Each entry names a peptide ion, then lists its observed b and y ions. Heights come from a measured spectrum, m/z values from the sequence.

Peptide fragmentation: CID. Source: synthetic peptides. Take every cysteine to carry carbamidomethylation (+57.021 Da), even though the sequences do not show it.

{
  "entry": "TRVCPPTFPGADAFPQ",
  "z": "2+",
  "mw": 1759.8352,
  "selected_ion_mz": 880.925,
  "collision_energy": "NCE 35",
  "mz": [1517.721, 959.477, 802.373, 759.364, 1244.595, 517.255, 807.890, 685.830, 812.408, 1370.652, 949.441, 1299.615, 1184.588, 391.198, 705.320, 650.311, 614.308, 1113.551, 1147.542, 1056.530, 258.156, 1503.694, 711.361, 577.262, 1404.625, 648.299, 357.224, 462.235, 1050.489, 480.242, 830.401, 557.279],
  "I": [100.00, 49.83, 47.95, 43.73, 17.80, 16.82, 14.64, 13.11, 10.91, 9.92, 8.97, 5.51, 4.76, 4.28, 1.60, 1.46, 1.38, 1.32, 1.01, 0.93, 0.89, 0.84, 0.81, 0.80, 0.80, 0.70, 0.65, 0.54, 0.52, 0.36, 0.14, 0.11],
  "ion": ["b14", "b8", "y8", "b14²⁺", "y12", "b4", "b15²⁺", "b13²⁺", "b7", "b13", "y9", "b12", "b11", "y3", "y7", "b12²⁺", "b5", "b10", "y11", "b9", "b2", "y14", "b6", "y5", "y13", "y6", "b3", "y4", "y10", "b8²⁺", "y15²⁺", "b10²⁺"]
}

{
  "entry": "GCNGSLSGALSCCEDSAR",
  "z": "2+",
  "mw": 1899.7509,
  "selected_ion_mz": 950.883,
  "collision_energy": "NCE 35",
  "mz": [984.351, 1312.526, 1097.435, 897.319, 1225.494, 737.288, 922.372, 804.331, 917.415, 842.357, 577.258, 1425.610, 1168.472, 589.240, 1568.577, 676.272, 333.188, 1512.642, 448.215, 713.308, 785.335, 1004.447, 1569.663, 1324.508, 1726.647, 1164.477, 733.293, 1655.609, 389.124, 332.102, 476.156, 1453.550, 613.250, 756.825, 549.221],
  "I": [100.00, 82.47, 79.05, 68.41, 64.36, 20.31, 19.89, 18.43, 17.30, 16.71, 16.42, 15.80, 14.90, 12.42, 8.91, 7.59, 7.28, 7.23, 7.04, 6.98, 6.71, 6.51, 6.50, 4.67, 3.92, 3.56, 3.37, 3.22, 3.22, 2.85, 2.52, 2.36, 2.12, 1.84, 1.37],
  "ion": ["y8", "y12", "y9", "y7", "y11", "y6", "y17²⁺", "b9", "b10", "y16²⁺", "y5", "y13", "y10", "b6", "b15", "b7", "y3", "y14", "y4", "y13²⁺", "y15²⁺", "b11", "y15", "b13", "b17", "b12", "b8", "b16", "b4", "b3", "b5", "b14", "y11²⁺", "y14²⁺", "y9²⁺"]
}

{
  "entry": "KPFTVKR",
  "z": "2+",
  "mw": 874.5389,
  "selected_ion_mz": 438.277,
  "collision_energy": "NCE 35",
  "mz": [747.451, 374.229, 650.398, 175.119, 701.434, 503.330, 325.703, 303.214, 226.155, 402.282, 573.340, 373.223, 474.271, 351.221, 252.169, 287.173],
  "I": [100.00, 89.55, 40.50, 22.05, 18.41, 17.19, 11.61, 11.24, 11.10, 7.07, 5.45, 5.41, 4.08, 1.86, 0.53, 0.42],
  "ion": ["y6", "y6²⁺", "y5", "y1", "b6", "y4", "y5²⁺", "y2", "b2", "y3", "b5", "b3", "b4", "b6²⁺", "y4²⁺", "b5²⁺"]
}

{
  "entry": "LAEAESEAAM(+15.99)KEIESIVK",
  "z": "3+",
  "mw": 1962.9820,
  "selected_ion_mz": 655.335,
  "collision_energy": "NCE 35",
  "mz": [890.438, 825.916, 790.398, 925.956, 725.877, 638.790, 617.839, 575.340, 688.424, 695.332, 582.321, 909.445, 682.361, 314.171, 817.467, 859.911, 446.297, 385.208, 601.283, 801.362, 514.251, 473.284, 574.269, 1019.435, 546.802, 803.369, 288.174, 730.325, 872.400, 1163.634, 185.128, 945.562, 359.265, 409.237, 246.181, 1276.573, 344.716, 1092.597, 1147.530, 223.652, 1234.671, 1450.746, 1363.714],
  "I": [100.00, 41.14, 25.44, 21.44, 18.18, 10.97, 9.80, 7.70, 5.81, 4.94, 4.87, 4.75, 4.40, 3.20, 3.17, 3.15, 3.04, 2.92, 2.86, 2.71, 2.38, 2.23, 1.81, 1.43, 1.37, 1.36, 1.36, 1.28, 1.10, 0.92, 0.83, 0.72, 0.71, 0.69, 0.68, 0.59, 0.58, 0.46, 0.34, 0.16, 0.12, 0.04, 0.02],
  "ion": ["y16²⁺", "y15²⁺", "y14²⁺", "y17²⁺", "y13²⁺", "b12²⁺", "y11²⁺", "y5", "y6", "b13²⁺", "y10²⁺", "b17²⁺", "y12²⁺", "b3", "y7", "b16²⁺", "y4", "b4", "b6", "b8", "b5", "y8²⁺", "b11²⁺", "b10", "y9²⁺", "b15²⁺", "y5²⁺", "b7", "b9", "y10", "b2", "y8", "y3", "y7²⁺", "y2", "b12", "y6²⁺", "y9", "b11", "y4²⁺", "y11", "y13", "y12"]
}